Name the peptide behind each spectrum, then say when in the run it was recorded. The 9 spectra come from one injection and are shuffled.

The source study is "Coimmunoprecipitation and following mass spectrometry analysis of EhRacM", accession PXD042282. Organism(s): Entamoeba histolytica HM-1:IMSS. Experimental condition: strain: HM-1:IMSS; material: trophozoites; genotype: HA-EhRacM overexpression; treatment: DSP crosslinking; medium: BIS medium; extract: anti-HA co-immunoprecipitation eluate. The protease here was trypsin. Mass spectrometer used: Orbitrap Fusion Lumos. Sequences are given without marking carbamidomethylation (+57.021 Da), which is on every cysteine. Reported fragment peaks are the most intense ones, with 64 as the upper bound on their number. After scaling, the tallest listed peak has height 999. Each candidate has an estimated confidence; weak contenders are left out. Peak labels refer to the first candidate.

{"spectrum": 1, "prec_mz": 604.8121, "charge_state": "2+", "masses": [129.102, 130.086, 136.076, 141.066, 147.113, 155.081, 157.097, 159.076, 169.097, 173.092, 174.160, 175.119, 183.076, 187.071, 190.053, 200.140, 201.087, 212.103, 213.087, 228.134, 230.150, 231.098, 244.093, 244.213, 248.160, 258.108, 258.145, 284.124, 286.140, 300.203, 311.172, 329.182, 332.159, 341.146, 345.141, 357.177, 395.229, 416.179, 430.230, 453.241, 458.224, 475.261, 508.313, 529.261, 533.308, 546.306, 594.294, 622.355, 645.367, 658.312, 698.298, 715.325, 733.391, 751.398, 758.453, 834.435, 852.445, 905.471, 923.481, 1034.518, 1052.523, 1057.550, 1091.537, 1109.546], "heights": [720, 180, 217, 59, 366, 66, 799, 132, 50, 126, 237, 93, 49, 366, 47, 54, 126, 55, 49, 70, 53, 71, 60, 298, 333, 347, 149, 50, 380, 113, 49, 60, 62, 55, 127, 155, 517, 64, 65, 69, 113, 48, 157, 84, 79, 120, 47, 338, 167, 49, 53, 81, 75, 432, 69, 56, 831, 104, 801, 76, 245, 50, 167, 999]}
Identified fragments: 147.113 (y1) | 248.160 (y2) | 395.229 (y3) | 508.313 (y4) | 622.355 (y5) | 751.398 (y6) | 852.445 (y7) | 923.481 (y8) | 1052.523 (y9) | 1109.546 (y10) | 157.097 (b2) | 286.140 (b3) | 357.177 (b4) | 458.224 (b5) | 130.086 (y1-NH3) | 230.150 (y2-H2O) | 733.391 (y6-H2O) | 834.435 (y7-H2O) | 905.471 (y8-H2O) | 453.241 (y8-H2O 2+) | 1034.518 (y9-H2O) | 1091.537 (y10-H2O) | 129.102 (a2) | 258.145 (a3) | 329.182 (a4) | 430.230 (a5) | 155.081 (internal-AT-H2O) | 159.076 (internal-GE-CO) | 173.092 (internal-AT) | 183.076 (internal-EA-H2O) | 187.071 (internal-GE) | 200.140 (internal-NI-CO) | 201.087 (internal-EA) | 213.087 (internal-TE-H2O) | 228.134 (internal-NI) | 231.098 (internal-TE) | 244.093 (internal-EN) | 258.108 (internal-GEA) | 345.141 (internal-TEN) | 416.179 (internal-ATEN)
ID: VGEATENIFTK [near certain]
Another precursor seems to contribute: IKLDTTQQELVATQAR [z=3] - 175.119 (y1) | 475.261 (y4) | 645.367 (y6) | 758.453 (y7) | 1057.550 (b9)
Recorded at 50.1 min

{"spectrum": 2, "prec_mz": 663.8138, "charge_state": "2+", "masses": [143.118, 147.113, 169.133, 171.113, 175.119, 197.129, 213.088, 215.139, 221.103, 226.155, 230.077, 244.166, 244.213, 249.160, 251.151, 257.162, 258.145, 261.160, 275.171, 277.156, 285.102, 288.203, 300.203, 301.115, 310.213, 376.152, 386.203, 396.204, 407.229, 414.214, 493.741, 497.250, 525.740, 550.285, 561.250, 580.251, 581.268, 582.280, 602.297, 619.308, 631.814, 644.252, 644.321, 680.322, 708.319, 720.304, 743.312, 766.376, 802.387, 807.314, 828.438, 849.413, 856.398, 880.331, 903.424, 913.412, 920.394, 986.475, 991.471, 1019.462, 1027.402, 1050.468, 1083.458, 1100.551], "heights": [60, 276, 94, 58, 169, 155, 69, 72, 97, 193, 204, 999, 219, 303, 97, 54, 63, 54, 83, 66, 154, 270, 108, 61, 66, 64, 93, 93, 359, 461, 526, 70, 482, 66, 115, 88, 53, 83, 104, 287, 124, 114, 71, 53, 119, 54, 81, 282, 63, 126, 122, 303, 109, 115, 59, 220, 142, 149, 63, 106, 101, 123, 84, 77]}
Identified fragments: 147.113 (y1) | 244.166 (y2) | 407.229 (y3) | 619.308 (y5) | 766.376 (y6) | 913.412 (y7) | 1050.468 (y8) | 525.740 (y8 2+) | 582.280 (y9 2+) | 277.156 (b2) | 414.214 (b3) | 561.250 (b4) | 708.319 (b5) | 920.394 (b7) | 1083.458 (b8) | 226.155 (y2-H2O) | 849.413 (y7-CH4SO) | 986.475 (y8-CH4SO) | 493.741 (y8-CH4SO 2+) | 550.285 (y9-CH4SO 2+) | 396.204 (b3-H2O) | 497.250 (b4-CH4SO) | 644.321 (b5-CH4SO) | 856.398 (b7-CH4SO) | 1019.462 (b8-CH4SO) | 249.160 (a2) | 680.322 (a5) | 631.814 (p-CH4SO 2+) | 213.088 (internal-PD) | 251.151 (internal-LH) | 285.102 (internal-HM[+15.9949]) | 376.152 (internal-PDY)
ID: YLHM[+15.9949]FPDYPK [near certain]
Recorded at 49.0 min

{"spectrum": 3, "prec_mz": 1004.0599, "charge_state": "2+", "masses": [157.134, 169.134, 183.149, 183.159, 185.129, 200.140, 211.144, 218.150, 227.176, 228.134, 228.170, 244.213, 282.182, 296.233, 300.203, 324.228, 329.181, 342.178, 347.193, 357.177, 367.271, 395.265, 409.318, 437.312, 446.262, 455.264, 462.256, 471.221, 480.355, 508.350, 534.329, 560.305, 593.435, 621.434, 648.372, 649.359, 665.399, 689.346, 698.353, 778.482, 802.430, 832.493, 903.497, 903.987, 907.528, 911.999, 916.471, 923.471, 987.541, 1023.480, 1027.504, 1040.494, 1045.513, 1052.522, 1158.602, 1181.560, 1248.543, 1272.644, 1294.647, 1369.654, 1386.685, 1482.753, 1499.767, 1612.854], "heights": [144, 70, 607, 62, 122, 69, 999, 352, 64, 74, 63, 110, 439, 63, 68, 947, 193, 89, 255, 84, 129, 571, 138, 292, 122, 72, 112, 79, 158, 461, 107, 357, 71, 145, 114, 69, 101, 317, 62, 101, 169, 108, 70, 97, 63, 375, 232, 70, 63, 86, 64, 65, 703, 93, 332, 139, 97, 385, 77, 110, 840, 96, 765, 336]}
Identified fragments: 218.150 (y2) | 347.193 (y3) | 446.262 (y4) | 560.305 (y5) | 689.346 (y6) | 802.430 (y7) | 916.471 (y8) | 1045.513 (y9) | 1158.602 (y10) | 1272.644 (y11) | 1386.685 (y12) | 1499.767 (y13) | 1612.854 (y14) | 911.999 (y16 2+) | 185.129 (b2) | 282.182 (b3) | 395.265 (b4) | 508.350 (b5) | 621.434 (b6) | 200.140 (y2-H2O) | 329.181 (y3-H2O) | 1027.504 (y9-H2O) | 1369.654 (y12-NH3) | 1482.753 (y13-NH3) | 832.493 (b8-NH3) | 157.134 (a2) | 367.271 (a4) | 480.355 (a5) | 593.435 (a6) | 183.149 (internal-LP-CO) | 211.144 (internal-LP) | 227.176 (internal-LL) | 228.134 (internal-LN) | 324.228 (internal-LPL) | 342.178 (internal-LNN) | 357.177 (internal-NIE) | 437.312 (internal-LPLL) | 455.264 (internal-LLNN) | 471.221 (internal-NNIE) | 665.399 (internal-PLLLNN)
ID: ALPLLLNNIENLENVEAK [near certain]
Recorded at 85.7 min

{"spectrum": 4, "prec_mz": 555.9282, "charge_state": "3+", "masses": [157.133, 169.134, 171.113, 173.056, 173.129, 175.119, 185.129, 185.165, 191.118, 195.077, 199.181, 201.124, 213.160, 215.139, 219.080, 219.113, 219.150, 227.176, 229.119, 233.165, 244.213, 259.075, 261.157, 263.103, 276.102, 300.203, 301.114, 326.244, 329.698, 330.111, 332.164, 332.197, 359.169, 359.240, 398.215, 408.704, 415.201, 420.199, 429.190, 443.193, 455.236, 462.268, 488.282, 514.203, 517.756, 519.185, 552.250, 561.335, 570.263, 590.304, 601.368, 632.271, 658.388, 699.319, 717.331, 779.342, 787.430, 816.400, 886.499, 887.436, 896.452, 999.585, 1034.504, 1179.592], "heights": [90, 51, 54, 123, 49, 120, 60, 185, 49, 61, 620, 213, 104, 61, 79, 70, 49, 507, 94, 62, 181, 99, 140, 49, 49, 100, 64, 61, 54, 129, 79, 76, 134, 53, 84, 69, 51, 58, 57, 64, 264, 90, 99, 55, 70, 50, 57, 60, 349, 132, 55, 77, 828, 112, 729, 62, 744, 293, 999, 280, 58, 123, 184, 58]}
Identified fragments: 261.157 (y3) | 398.215 (y4) | 455.236 (y5) | 570.263 (y6) | 717.331 (y7) | 359.169 (y7 2+) | 816.400 (y8) | 408.704 (y8 2+) | 887.436 (y9) | 1034.504 (y10) | 517.756 (y10 2+) | 173.056 (b2) | 301.114 (b3) | 519.185 (b5) | 632.271 (b6) | 779.342 (b7) | 552.250 (y6-H2O) | 699.319 (y7-H2O) | 332.164 (internal-M[+15.9949]AL) | 332.197 (internal-ALF)
ID: GDQM[+15.9949]ALFAVFDGHGGK [near certain]
Another precursor seems to contribute: LLVEGIELAR [z=2] - 175.119 (y1) | 227.176 (b2) | 326.244 (b3) | 359.240 (y3) | 488.282 (y4) | 601.368 (y5) | 658.388 (y6) | 787.430 (y7) | 886.499 (y8) | 999.585 (y9)
Recorded at 67.0 min

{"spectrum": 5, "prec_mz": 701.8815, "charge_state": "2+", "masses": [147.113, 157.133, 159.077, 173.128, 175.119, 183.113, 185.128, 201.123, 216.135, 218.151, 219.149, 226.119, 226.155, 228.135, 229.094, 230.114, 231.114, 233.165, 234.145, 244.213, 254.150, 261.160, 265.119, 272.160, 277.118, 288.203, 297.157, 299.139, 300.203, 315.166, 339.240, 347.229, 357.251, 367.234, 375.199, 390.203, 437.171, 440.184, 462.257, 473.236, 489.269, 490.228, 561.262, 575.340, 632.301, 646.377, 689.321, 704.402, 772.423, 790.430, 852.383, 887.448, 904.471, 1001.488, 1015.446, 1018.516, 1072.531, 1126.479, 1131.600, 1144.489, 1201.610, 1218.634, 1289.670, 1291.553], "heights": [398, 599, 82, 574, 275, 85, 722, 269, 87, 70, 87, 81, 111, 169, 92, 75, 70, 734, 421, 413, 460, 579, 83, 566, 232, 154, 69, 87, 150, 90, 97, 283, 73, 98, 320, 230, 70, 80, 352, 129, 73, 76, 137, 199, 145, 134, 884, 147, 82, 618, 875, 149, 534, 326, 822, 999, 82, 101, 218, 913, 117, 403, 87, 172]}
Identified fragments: 147.113 (y1) | 234.145 (y2) | 347.229 (y3) | 462.257 (y4) | 575.340 (y5) | 646.377 (y6) | 790.430 (y8) | 904.471 (y9) | 1018.516 (y10) | 1131.600 (y11) | 1218.634 (y12) | 1289.670 (y13) | 185.128 (b2) | 272.160 (b3) | 216.135 (y2-H2O) | 772.423 (y8-H2O) | 887.448 (y9-NH3) | 1001.488 (y10-NH3) | 1201.610 (y12-NH3) | 254.150 (b3-H2O) | 367.234 (b4-H2O) | 157.133 (a2) | 159.077 (internal-AS) | 173.128 (internal-SL-CO) | 183.113 (internal-SL-H2O) | 201.123 (internal-SL) | 228.135 (internal-LN) | 229.094 (internal-NN) | 297.157 (internal-SLN-H2O) | 315.166 (internal-SLN)
ID: LASLNNSGALDLSK [near certain]
Another precursor seems to contribute: IFEYYGAADAER [z=2] - 175.119 (y1) | 261.160 (b2) | 375.199 (y3) | 390.203 (b3) | 490.228 (y4) | 561.262 (y5) | 632.301 (y6) | 689.321 (y7) | 852.383 (y8) | 1015.446 (y9) | 1144.489 (y10) | 1291.553 (y11)
Recorded at 55.1 min

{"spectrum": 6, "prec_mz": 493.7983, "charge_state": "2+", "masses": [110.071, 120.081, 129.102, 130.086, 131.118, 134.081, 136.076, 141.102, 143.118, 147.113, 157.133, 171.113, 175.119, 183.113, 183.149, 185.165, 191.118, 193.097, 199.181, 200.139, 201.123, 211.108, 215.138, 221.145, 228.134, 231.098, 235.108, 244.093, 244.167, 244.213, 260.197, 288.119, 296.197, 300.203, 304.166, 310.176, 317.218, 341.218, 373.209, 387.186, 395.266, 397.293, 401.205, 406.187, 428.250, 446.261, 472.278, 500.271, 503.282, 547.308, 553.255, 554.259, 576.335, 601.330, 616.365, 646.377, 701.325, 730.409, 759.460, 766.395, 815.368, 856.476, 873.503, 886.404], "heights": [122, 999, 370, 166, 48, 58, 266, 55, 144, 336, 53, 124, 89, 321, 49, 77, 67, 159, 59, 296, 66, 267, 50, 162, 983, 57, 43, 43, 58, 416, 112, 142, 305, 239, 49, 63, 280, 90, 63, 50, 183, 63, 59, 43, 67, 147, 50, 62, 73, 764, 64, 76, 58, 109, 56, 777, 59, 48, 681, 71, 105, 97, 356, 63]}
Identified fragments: 147.113 (y1) | 260.197 (y2) | 317.218 (y3) | 446.261 (y4) | 547.308 (y5) | 646.377 (y6) | 759.460 (y7) | 873.503 (y8) | 228.134 (b2) | 341.218 (b3) | 129.102 (y1-H2O) | 130.086 (y1-NH3) | 428.250 (y4-H2O) | 856.476 (y8-NH3) | 211.108 (b2-NH3) | 200.139 (a2) | 143.118 (internal-GL-CO) | 171.113 (internal-GL) | 183.113 (internal-VT-H2O) | 201.123 (internal-VT) | 231.098 (internal-TE) | 288.119 (internal-TEG) | 387.186 (internal-VTEG) | 401.205 (internal-TEGL)
ID: LNIVTEGLK [near certain]
Recorded at 54.6 min

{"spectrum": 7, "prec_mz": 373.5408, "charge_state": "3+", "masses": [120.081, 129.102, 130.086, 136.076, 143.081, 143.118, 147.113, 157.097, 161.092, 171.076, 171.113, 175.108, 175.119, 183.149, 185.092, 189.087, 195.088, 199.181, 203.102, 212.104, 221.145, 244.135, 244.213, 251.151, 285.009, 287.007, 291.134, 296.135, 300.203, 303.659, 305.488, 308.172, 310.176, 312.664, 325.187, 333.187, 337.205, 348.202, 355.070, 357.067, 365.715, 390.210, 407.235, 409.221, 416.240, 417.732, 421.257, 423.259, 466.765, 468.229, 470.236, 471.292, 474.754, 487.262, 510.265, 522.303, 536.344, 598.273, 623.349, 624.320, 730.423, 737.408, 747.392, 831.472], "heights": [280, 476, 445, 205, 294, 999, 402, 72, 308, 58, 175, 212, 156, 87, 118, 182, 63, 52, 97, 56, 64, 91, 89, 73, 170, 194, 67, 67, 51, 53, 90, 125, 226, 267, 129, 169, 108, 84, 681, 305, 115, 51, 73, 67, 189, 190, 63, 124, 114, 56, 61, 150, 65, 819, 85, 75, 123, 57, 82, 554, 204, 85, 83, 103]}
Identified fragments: 175.119 (y1) | 390.210 (y3) | 487.262 (y4) | 244.135 (y4 2+) | 624.320 (y5) | 312.664 (y5 2+) | 737.408 (y6) | 417.732 (y7 2+) | 474.754 (y8 2+) | 171.113 (b2) | 470.236 (y4-NH3) | 303.659 (y5-H2O 2+) | 409.221 (y7-NH3 2+) | 143.118 (a2) | 325.187 (internal-LNP) | 348.202 (internal-PIH)
ID: GLNPIHPSQR [near certain]
Another precursor seems to contribute: STTTGHLIYK [z=3] - 147.113 (y1) | 189.087 (b2) | 310.176 (y2) | 423.259 (y3) | 536.344 (y4) | 730.423 (y6) | 831.472 (y7)
Recorded at 31.6 min

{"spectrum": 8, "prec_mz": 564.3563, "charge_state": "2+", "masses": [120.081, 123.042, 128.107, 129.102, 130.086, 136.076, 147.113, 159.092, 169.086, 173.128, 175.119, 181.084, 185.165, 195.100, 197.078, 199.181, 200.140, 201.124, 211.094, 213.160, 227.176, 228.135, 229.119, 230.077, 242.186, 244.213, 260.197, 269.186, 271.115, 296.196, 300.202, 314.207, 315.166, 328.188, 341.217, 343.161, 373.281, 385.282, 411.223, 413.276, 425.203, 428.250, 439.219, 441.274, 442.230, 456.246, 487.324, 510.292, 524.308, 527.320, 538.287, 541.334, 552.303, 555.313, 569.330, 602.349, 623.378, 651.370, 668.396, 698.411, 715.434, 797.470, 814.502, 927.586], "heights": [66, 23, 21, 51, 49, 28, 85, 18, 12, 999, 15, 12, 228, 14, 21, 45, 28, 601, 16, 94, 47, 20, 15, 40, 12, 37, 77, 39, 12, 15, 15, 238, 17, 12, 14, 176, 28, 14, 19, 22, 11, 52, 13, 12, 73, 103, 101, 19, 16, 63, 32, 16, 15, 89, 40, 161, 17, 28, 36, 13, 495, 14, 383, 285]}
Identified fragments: 147.113 (y1) | 260.197 (y2) | 373.281 (y3) | 487.324 (y4) | 602.349 (y5) | 715.434 (y6) | 814.502 (y7) | 927.586 (y8) | 201.124 (b2) | 314.207 (b3) | 413.276 (b4) | 129.102 (y1-H2O) | 130.086 (y1-NH3) | 242.186 (y2-H2O) | 698.411 (y6-NH3) | 797.470 (y7-NH3) | 296.196 (b3-H2O) | 623.378 (b6-H2O) | 173.128 (a2) | 385.282 (a4) | 185.165 (internal-LV-CO) | 199.181 (internal-LL-CO) | 200.140 (internal-NI-CO) | 213.160 (internal-LV) | 227.176 (internal-LL) | 228.135 (internal-NI) | 229.119 (internal-LD) | 230.077 (internal-DN) | 328.188 (internal-VLD) | 341.217 (internal-NIL) | 343.161 (internal-LDN) | 441.274 (internal-LVLD) | 442.230 (internal-VLDN) | 456.246 (internal-LDNI)
ID: SLLVLDNILK [near certain]
Recorded at 81.3 min

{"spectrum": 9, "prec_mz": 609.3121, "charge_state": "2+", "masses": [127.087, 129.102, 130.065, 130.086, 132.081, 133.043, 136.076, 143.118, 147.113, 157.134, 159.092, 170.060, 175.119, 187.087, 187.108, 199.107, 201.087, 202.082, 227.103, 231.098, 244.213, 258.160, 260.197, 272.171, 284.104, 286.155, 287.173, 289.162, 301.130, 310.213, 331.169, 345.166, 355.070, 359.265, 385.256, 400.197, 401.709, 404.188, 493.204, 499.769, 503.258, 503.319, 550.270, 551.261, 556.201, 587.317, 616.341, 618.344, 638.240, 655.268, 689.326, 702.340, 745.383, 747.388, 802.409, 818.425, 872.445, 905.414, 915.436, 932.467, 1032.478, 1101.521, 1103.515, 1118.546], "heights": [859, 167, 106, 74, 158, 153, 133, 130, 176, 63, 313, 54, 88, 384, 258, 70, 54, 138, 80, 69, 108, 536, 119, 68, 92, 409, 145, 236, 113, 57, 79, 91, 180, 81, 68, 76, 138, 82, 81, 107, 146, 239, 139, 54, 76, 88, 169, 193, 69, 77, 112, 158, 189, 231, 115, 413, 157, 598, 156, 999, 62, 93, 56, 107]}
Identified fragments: 147.113 (y1) | 260.197 (y2) | 359.265 (y3) | 503.319 (y5) | 618.344 (y6) | 747.388 (y7) | 818.425 (y8) | 932.467 (y9) | 1118.546 (y10) | 286.155 (b2) | 400.197 (b3) | 129.102 (y1-H2O) | 130.086 (y1-NH3) | 915.436 (y9-NH3) | 1101.521 (y10-NH3) | 551.261 (y10-NH3 2+) | 258.160 (a2) | 159.092 (imm W)
ID: VWNAEDGSVIK [near certain]
Another precursor seems to contribute: SGGICEIVDNR [z=2] - 175.119 (y1) | 202.082 (b3) | 289.162 (y2) | 404.188 (y3) | 503.258 (y4) | 616.341 (y5) | 745.383 (y6) | 905.414 (y7)
Recorded at 49.5 min